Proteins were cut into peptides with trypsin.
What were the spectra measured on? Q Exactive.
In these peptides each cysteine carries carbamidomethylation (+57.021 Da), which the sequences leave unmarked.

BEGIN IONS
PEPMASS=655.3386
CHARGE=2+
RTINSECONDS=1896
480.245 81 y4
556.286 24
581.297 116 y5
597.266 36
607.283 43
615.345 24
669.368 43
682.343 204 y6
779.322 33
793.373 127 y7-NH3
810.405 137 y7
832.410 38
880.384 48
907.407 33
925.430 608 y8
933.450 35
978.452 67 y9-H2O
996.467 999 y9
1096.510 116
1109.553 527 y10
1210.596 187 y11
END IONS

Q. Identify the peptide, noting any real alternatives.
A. {"VTLADQTTFDAK": 0.99}

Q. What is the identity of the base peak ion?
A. The peak at m/z 996.467 is the ion y9, which here means the last 9 residues (ADQTTFDAK), charge 1+.

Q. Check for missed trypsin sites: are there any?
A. No missed sites.